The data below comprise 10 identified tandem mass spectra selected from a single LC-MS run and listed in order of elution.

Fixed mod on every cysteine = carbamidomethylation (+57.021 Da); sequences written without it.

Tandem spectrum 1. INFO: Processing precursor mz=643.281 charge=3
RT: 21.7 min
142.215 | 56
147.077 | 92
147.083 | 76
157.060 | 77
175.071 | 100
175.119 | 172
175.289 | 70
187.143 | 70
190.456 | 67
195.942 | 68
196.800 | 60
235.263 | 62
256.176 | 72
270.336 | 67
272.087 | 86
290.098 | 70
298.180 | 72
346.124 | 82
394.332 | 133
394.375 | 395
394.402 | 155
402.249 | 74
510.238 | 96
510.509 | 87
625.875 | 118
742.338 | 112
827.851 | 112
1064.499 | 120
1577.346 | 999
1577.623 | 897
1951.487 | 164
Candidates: {"SSDETIGSNHSNHCLNR": 0.90}
Theoretical neutral mass: 1926.8239 Da
Bonds covered: 4 of 16
Fragment ions:
142.215 | 56 [none]
147.077 | 92 [a2]
147.083 | 76 [none]
157.060 | 77 [b2-H2O]
175.071 | 100 [b2]
175.119 | 172 [y1]
175.289 | 70 [none]
187.143 | 70 [none]
190.456 | 67 [none]
195.942 | 68 [none]
196.800 | 60 [none]
235.263 | 62 [none]
256.176 | 72 [none]
270.336 | 67 [none]
272.087 | 86 [b3-H2O]
290.098 | 70 [b3]
298.180 | 72 [none]
346.124 | 82 [none]
394.332 | 133 [none]
394.375 | 395 [none]
394.402 | 155 [none]
402.249 | 74 [y3]
510.238 | 96 [y8-H2O 2+]
510.509 | 87 [none]
625.875 | 118 [none]
742.338 | 112 [none]
827.851 | 112 [none]
1064.499 | 120 [none]
1577.346 | 999 [none]
1577.623 | 897 [none]
1951.487 | 164 [none]

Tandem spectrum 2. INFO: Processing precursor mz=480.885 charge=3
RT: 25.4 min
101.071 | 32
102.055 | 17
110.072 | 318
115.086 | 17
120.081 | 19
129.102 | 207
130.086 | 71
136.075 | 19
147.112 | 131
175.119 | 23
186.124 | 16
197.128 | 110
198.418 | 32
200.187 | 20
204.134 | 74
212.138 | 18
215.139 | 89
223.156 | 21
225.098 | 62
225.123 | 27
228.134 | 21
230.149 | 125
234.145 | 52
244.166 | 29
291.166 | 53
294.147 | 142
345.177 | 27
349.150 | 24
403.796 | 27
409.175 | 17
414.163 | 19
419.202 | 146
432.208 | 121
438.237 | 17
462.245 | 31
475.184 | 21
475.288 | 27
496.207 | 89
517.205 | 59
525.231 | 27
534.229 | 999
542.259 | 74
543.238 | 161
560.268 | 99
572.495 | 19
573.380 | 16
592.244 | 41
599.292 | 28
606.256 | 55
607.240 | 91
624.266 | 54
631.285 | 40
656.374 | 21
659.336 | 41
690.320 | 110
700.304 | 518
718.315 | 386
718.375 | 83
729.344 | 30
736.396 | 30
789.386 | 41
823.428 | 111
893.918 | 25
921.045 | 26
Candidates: {"RFDDPSVQSDM(ox)K": 0.99}
Theoretical neutral mass: 1439.6351 Da
Bonds covered: 9 of 11
Fragment ions:
101.071 | 32 [imm. Q]
102.055 | 17 [none]
110.072 | 318 [none]
115.086 | 17 [none]
120.081 | 19 [imm. F]
129.102 | 207 [y1-H2O]
130.086 | 71 [y1-NH3]
136.075 | 19 [none]
147.112 | 131 [y1]
175.119 | 23 [none]
186.124 | 16 [none]
197.128 | 110 [none]
198.418 | 32 [none]
200.187 | 20 [none]
204.134 | 74 [none]
212.138 | 18 [none]
215.139 | 89 [none]
223.156 | 21 [none]
225.098 | 62 [none]
225.123 | 27 [none]
228.134 | 21 [VQ internal]
230.149 | 125 [y2-CH4SO]
234.145 | 52 [none]
244.166 | 29 [none]
291.166 | 53 [none]
294.147 | 142 [y2]
345.177 | 27 [y3-CH4SO]
349.150 | 24 [none]
403.796 | 27 [none]
409.175 | 17 [y3]
414.163 | 19 [none]
419.202 | 146 [b3]
432.208 | 121 [y4-CH4SO]
438.237 | 17 [none]
462.245 | 31 [none]
475.184 | 21 [FDDP internal]
475.288 | 27 [none]
496.207 | 89 [y4]
517.205 | 59 [b4-NH3]
525.231 | 27 [none]
534.229 | 999 [b4]
542.259 | 74 [none]
543.238 | 161 [none]
560.268 | 99 [y5-CH4SO]
572.495 | 19 [none]
573.380 | 16 [none]
592.244 | 41 [none]
599.292 | 28 [none]
606.256 | 55 [y5-H2O]
607.240 | 91 [y5-NH3]
624.266 | 54 [y5]
631.285 | 40 [b5]
656.374 | 21 [none]
659.336 | 41 [y6-CH4SO]
690.320 | 110 [a6]
700.304 | 518 [b6-H2O]
718.315 | 386 [b6]
718.375 | 83 [none]
729.344 | 30 [none]
736.396 | 30 [none]
789.386 | 41 [none]
823.428 | 111 [none]
893.918 | 25 [none]
921.045 | 26 [none]
Likely co-fragmented peptide: HSFNLASGK, charge 2, m/z 480.75; its peaks: 204.134 y2 | 225.098 b2 | 291.166 y3 | 475.288 y5 | 599.292 b5 | 736.396 y7 | 823.428 y8

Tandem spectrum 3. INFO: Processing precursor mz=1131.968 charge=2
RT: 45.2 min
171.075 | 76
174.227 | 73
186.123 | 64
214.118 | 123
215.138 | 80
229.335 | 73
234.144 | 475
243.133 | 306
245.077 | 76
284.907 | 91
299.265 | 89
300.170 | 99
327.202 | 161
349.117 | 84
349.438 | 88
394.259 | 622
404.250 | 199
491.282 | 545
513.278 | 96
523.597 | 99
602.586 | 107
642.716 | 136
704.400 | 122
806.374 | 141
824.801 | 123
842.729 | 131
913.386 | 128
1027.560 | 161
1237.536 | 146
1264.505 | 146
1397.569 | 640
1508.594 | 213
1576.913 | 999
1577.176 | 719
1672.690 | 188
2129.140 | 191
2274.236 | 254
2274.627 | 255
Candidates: {"IETSCFQCCEDENVSGISK": 0.90}
Theoretical neutral mass: 2261.9239 Da
Bonds covered: 8 of 18
Fragment ions:
171.075 | 76 [none]
174.227 | 73 [none]
186.123 | 64 [none]
214.118 | 123 [none]
215.138 | 80 [a2]
229.335 | 73 [none]
234.144 | 475 [y2]
243.133 | 306 [b2]
245.077 | 76 [none]
284.907 | 91 [none]
299.265 | 89 [none]
300.170 | 99 [none]
327.202 | 161 [none]
349.117 | 84 [TSC internal]
349.438 | 88 [none]
394.259 | 622 [none]
404.250 | 199 [y4]
491.282 | 545 [y5]
513.278 | 96 [none]
523.597 | 99 [none]
602.586 | 107 [none]
642.716 | 136 [none]
704.400 | 122 [y7]
806.374 | 141 [none]
824.801 | 123 [none]
842.729 | 131 [none]
913.386 | 128 [none]
1027.560 | 161 [none]
1237.536 | 146 [y11]
1264.505 | 146 [none]
1397.569 | 640 [y12]
1508.594 | 213 [y13-NH3]
1576.913 | 999 [none]
1577.176 | 719 [none]
1672.690 | 188 [y14]
2129.140 | 191 [none]
2274.236 | 254 [none]
2274.627 | 255 [none]

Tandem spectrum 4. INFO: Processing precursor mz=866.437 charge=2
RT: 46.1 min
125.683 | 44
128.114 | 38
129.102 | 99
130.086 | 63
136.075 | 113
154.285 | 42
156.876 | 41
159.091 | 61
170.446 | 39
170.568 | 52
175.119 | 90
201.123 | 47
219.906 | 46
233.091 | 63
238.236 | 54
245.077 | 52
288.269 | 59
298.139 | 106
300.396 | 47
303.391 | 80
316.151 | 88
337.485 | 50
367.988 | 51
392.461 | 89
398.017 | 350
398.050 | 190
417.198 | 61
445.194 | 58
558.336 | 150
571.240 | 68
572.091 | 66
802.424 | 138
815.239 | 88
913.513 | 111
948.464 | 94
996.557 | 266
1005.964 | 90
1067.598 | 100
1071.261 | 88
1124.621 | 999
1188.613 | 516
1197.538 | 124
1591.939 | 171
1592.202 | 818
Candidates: {"VTDEVGAM(ox)NAAVAQALR": 0.90}
Theoretical neutral mass: 1730.8621 Da
Bonds covered: 7 of 16
Fragment ions:
125.683 | 44 [none]
128.114 | 38 [none]
129.102 | 99 [none]
130.086 | 63 [none]
136.075 | 113 [none]
154.285 | 42 [none]
156.876 | 41 [none]
159.091 | 61 [none]
170.446 | 39 [none]
170.568 | 52 [none]
175.119 | 90 [y1]
201.123 | 47 [b2]
219.906 | 46 [none]
233.091 | 63 [none]
238.236 | 54 [none]
245.077 | 52 [none]
288.269 | 59 [none]
298.139 | 106 [b3-H2O]
300.396 | 47 [none]
303.391 | 80 [none]
316.151 | 88 [b3]
337.485 | 50 [none]
367.988 | 51 [none]
392.461 | 89 [none]
398.017 | 350 [none]
398.050 | 190 [none]
417.198 | 61 [a4]
445.194 | 58 [b4]
558.336 | 150 [y5]
571.240 | 68 [none]
572.091 | 66 [none]
802.424 | 138 [none]
815.239 | 88 [none]
913.513 | 111 [y9]
948.464 | 94 [none]
996.557 | 266 [y10-CH4SO]
1005.964 | 90 [none]
1067.598 | 100 [y11-CH4SO]
1071.261 | 88 [none]
1124.621 | 999 [y12-CH4SO]
1188.613 | 516 [y12]
1197.538 | 124 [none]
1591.939 | 171 [none]
1592.202 | 818 [none]

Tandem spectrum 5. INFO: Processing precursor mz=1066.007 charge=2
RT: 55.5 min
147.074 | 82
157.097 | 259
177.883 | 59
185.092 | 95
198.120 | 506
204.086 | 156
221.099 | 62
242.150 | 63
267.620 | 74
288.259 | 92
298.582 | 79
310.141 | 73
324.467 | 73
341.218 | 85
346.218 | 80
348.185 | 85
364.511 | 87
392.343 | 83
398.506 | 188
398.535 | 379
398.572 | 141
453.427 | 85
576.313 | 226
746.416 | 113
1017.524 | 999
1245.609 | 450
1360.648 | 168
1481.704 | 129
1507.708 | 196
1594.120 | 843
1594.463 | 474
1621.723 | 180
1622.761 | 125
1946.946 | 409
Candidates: {"SPPDLNFDNNPSSGISSNLR": 0.90}
Theoretical neutral mass: 2129.9978 Da
Bonds covered: 7 of 19
Fragment ions:
147.074 | 82 [none]
157.097 | 259 [a2]
177.883 | 59 [none]
185.092 | 95 [b2]
198.120 | 506 [none]
204.086 | 156 [none]
221.099 | 62 [none]
242.150 | 63 [none]
267.620 | 74 [none]
288.259 | 92 [none]
298.582 | 79 [none]
310.141 | 73 [PPD internal]
324.467 | 73 [none]
341.218 | 85 [none]
346.218 | 80 [none]
348.185 | 85 [none]
364.511 | 87 [none]
392.343 | 83 [none]
398.506 | 188 [none]
398.535 | 379 [none]
398.572 | 141 [none]
453.427 | 85 [none]
576.313 | 226 [y5]
746.416 | 113 [y7]
1017.524 | 999 [y10]
1245.609 | 450 [y12]
1360.648 | 168 [y13]
1481.704 | 129 [none]
1507.708 | 196 [y14]
1594.120 | 843 [none]
1594.463 | 474 [none]
1621.723 | 180 [none]
1622.761 | 125 [none]
1946.946 | 409 [y18]

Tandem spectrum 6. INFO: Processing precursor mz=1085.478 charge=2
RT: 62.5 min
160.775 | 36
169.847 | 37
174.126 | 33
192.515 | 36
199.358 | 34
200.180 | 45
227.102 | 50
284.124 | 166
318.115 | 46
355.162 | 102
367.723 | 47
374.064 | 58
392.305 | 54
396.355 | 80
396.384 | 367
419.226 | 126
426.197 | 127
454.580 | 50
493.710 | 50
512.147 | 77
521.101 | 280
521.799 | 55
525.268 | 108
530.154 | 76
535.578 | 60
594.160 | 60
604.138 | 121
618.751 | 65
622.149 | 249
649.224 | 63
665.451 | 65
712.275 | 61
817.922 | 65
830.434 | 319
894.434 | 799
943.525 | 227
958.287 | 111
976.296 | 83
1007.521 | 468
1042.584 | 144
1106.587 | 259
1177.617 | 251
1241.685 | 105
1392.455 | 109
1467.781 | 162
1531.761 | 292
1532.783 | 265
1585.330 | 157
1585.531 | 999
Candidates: {"CDDM(ox)TPEGAAVISLQM(ox)GTNK": 0.90}
Theoretical neutral mass: 2168.9388 Da
Bonds covered: 6 of 19
Fragment ions:
160.775 | 36 [none]
169.847 | 37 [none]
174.126 | 33 [none]
192.515 | 36 [none]
199.358 | 34 [none]
200.180 | 45 [none]
227.102 | 50 [none]
284.124 | 166 [PEG internal]
318.115 | 46 [none]
355.162 | 102 [PEGA internal]
367.723 | 47 [none]
374.064 | 58 [none]
392.305 | 54 [none]
396.355 | 80 [none]
396.384 | 367 [none]
419.226 | 126 [y4]
426.197 | 127 [PEGAA internal]
454.580 | 50 [none]
493.710 | 50 [none]
512.147 | 77 [none]
521.101 | 280 [none]
521.799 | 55 [none]
525.268 | 108 [PEGAAV internal]
530.154 | 76 [none]
535.578 | 60 [none]
594.160 | 60 [none]
604.138 | 121 [none]
618.751 | 65 [none]
622.149 | 249 [none]
649.224 | 63 [none]
665.451 | 65 [none]
712.275 | 61 [none]
817.922 | 65 [none]
830.434 | 319 [y8-CH4SO]
894.434 | 799 [y8]
943.525 | 227 [y9-CH4SO]
958.287 | 111 [none]
976.296 | 83 [none]
1007.521 | 468 [y9]
1042.584 | 144 [y10-CH4SO]
1106.587 | 259 [y10]
1177.617 | 251 [y11]
1241.685 | 105 [y13-CH4SO]
1392.455 | 109 [none]
1467.781 | 162 [y15-CH4SO]
1531.761 | 292 [y15]
1532.783 | 265 [none]
1585.330 | 157 [none]
1585.531 | 999 [none]

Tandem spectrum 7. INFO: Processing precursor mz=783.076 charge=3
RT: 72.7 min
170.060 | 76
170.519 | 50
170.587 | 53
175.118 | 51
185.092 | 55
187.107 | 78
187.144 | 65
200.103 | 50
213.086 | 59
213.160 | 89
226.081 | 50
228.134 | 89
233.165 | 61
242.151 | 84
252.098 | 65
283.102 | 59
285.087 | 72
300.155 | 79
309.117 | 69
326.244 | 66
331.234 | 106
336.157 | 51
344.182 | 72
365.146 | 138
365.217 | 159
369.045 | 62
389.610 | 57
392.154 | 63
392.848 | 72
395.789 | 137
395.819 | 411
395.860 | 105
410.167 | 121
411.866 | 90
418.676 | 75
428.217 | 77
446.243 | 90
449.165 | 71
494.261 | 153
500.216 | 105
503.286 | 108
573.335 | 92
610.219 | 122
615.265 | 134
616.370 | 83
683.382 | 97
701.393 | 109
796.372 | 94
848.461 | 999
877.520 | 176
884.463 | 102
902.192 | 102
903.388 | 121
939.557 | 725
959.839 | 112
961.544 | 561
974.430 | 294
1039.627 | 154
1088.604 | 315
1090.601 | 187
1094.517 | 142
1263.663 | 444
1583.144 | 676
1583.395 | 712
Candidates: {"SVDETTQGLALDGVLFQNQALK": 0.90}
Theoretical neutral mass: 2346.2067 Da
Bonds covered: 6 of 21
Fragment ions:
170.060 | 76 [none]
170.519 | 50 [none]
170.587 | 53 [none]
175.118 | 51 [none]
185.092 | 55 [none]
187.107 | 78 [b2]
187.144 | 65 [none]
200.103 | 50 [none]
213.086 | 59 [none]
213.160 | 89 [none]
226.081 | 50 [none]
228.134 | 89 [none]
233.165 | 61 [none]
242.151 | 84 [GLA internal]
252.098 | 65 [none]
283.102 | 59 [none]
285.087 | 72 [none]
300.155 | 79 [ALD internal]
309.117 | 69 [none]
326.244 | 66 [none]
331.234 | 106 [y3]
336.157 | 51 [none]
344.182 | 72 [none]
365.146 | 138 [none]
365.217 | 159 [none]
369.045 | 62 [none]
389.610 | 57 [none]
392.154 | 63 [none]
392.848 | 72 [none]
395.789 | 137 [none]
395.819 | 411 [none]
395.860 | 105 [none]
410.167 | 121 [none]
411.866 | 90 [none]
418.676 | 75 [none]
428.217 | 77 [none]
446.243 | 90 [none]
449.165 | 71 [none]
494.261 | 153 [none]
500.216 | 105 [none]
503.286 | 108 [none]
573.335 | 92 [y5]
610.219 | 122 [none]
615.265 | 134 [b6-H2O]
616.370 | 83 [none]
683.382 | 97 [none]
701.393 | 109 [y6]
796.372 | 94 [none]
848.461 | 999 [y7]
877.520 | 176 [none]
884.463 | 102 [none]
902.192 | 102 [none]
903.388 | 121 [none]
939.557 | 725 [none]
959.839 | 112 [none]
961.544 | 561 [y8]
974.430 | 294 [none]
1039.627 | 154 [none]
1088.604 | 315 [none]
1090.601 | 187 [none]
1094.517 | 142 [none]
1263.663 | 444 [none]
1583.144 | 676 [none]
1583.395 | 712 [none]

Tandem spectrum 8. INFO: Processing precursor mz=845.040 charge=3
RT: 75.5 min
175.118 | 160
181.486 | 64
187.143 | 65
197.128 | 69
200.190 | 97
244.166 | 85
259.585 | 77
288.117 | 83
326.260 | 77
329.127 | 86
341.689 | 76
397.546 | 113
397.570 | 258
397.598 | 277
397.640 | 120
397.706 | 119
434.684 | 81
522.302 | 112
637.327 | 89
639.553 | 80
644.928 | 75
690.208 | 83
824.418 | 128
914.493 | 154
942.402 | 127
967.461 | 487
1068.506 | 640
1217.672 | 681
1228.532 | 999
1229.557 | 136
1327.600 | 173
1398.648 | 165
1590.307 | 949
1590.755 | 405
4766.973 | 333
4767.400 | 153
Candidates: {"VSCLGVSEDGMAVCTGSWDSFLR": 0.90}
Theoretical neutral mass: 2532.1083 Da
Bonds covered: 8 of 22
Fragment ions:
175.118 | 160 [y1]
181.486 | 64 [none]
187.143 | 65 [none]
197.128 | 69 [none]
200.190 | 97 [none]
244.166 | 85 [none]
259.585 | 77 [none]
288.117 | 83 [none]
326.260 | 77 [none]
329.127 | 86 [b3-H2O]
341.689 | 76 [none]
397.546 | 113 [none]
397.570 | 258 [none]
397.598 | 277 [none]
397.640 | 120 [none]
397.706 | 119 [none]
434.684 | 81 [none]
522.302 | 112 [y4]
637.327 | 89 [y5]
639.553 | 80 [none]
644.928 | 75 [none]
690.208 | 83 [none]
824.418 | 128 [none]
914.493 | 154 [none]
942.402 | 127 [none]
967.461 | 487 [y8]
1068.506 | 640 [y9]
1217.672 | 681 [none]
1228.532 | 999 [y10]
1229.557 | 136 [none]
1327.600 | 173 [y11]
1398.648 | 165 [y12]
1590.307 | 949 [none]
1590.755 | 405 [none]
4766.973 | 333 [none]
4767.400 | 153 [none]

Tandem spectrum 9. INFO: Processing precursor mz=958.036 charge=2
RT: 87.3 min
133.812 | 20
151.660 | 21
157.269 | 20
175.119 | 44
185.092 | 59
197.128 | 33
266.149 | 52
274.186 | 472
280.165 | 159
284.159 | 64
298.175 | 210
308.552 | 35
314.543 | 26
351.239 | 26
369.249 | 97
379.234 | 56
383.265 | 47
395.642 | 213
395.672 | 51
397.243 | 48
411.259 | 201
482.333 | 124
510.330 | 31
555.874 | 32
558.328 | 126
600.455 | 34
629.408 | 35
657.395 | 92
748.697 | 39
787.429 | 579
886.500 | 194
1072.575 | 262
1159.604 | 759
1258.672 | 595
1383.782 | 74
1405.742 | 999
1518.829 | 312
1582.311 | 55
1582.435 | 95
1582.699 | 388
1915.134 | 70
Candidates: {"VPSLIFVSWVPSTLDVR": 0.99}
Theoretical neutral mass: 1914.0615 Da
Bonds covered: 11 of 16
Fragment ions:
133.812 | 20 [none]
151.660 | 21 [none]
157.269 | 20 [none]
175.119 | 44 [y1]
185.092 | 59 [PS internal]
197.128 | 33 [b2]
266.149 | 52 [b3-H2O]
274.186 | 472 [y2]
280.165 | 159 [PSL-H2O internal]
284.159 | 64 [b3]
298.175 | 210 [PSL internal]
308.552 | 35 [none]
314.543 | 26 [none]
351.239 | 26 [none]
369.249 | 97 [a4]
379.234 | 56 [b4-H2O]
383.265 | 47 [none]
395.642 | 213 [none]
395.672 | 51 [none]
397.243 | 48 [b4]
411.259 | 201 [PSLI internal]
482.333 | 124 [a5]
510.330 | 31 [b5]
555.874 | 32 [none]
558.328 | 126 [PSLIF internal]
600.455 | 34 [none]
629.408 | 35 [none]
657.395 | 92 [b6]
748.697 | 39 [none]
787.429 | 579 [y7]
886.500 | 194 [y8]
1072.575 | 262 [y9]
1159.604 | 759 [y10]
1258.672 | 595 [y11]
1383.782 | 74 [none]
1405.742 | 999 [y12]
1518.829 | 312 [y13]
1582.311 | 55 [none]
1582.435 | 95 [none]
1582.699 | 388 [none]
1915.134 | 70 [none]

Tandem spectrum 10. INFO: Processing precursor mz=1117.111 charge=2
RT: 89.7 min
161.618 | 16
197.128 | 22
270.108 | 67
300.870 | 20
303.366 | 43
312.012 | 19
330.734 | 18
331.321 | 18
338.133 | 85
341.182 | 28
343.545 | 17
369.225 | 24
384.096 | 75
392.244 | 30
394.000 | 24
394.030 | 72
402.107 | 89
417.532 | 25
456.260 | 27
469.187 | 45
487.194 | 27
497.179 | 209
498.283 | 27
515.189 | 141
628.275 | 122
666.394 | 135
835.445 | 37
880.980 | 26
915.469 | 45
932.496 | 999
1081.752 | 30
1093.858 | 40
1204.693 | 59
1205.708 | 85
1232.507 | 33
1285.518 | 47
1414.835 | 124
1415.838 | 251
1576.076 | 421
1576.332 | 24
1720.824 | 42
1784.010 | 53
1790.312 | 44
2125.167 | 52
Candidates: {"(pyro)-QPEIPGDVPIPSQLLPISPPR": 0.90}
Theoretical neutral mass: 2232.2154 Da
Bonds covered: 6 of 20
Fragment ions:
161.618 | 16 [none]
197.128 | 22 [none]
270.108 | 67 [none]
300.870 | 20 [none]
303.366 | 43 [none]
312.012 | 19 [none]
330.734 | 18 [none]
331.321 | 18 [none]
338.133 | 85 [b3]
341.182 | 28 [none]
343.545 | 17 [none]
369.225 | 24 [y3]
384.096 | 75 [none]
392.244 | 30 [none]
394.000 | 24 [none]
394.030 | 72 [none]
402.107 | 89 [none]
417.532 | 25 [none]
456.260 | 27 [y4]
469.187 | 45 [none]
487.194 | 27 [none]
497.179 | 209 [none]
498.283 | 27 [none]
515.189 | 141 [none]
628.275 | 122 [none]
666.394 | 135 [y6]
835.445 | 37 [none]
880.980 | 26 [none]
915.469 | 45 [none]
932.496 | 999 [none]
1081.752 | 30 [none]
1093.858 | 40 [none]
1204.693 | 59 [y11]
1205.708 | 85 [none]
1232.507 | 33 [none]
1285.518 | 47 [none]
1414.835 | 124 [y13]
1415.838 | 251 [none]
1576.076 | 421 [none]
1576.332 | 24 [none]
1720.824 | 42 [none]
1784.010 | 53 [none]
1790.312 | 44 [none]
2125.167 | 52 [none]

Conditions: The sample analysed here came from Schistosoma mansoni. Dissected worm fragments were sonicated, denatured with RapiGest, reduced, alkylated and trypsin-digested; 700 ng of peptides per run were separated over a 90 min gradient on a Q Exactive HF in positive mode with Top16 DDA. Experimental condition: material: esophageal fragment of adult worm; time: adult, 45 days after mouse infection. Cleavage enzyme: trypsin. Instrument: Q Exactive HF.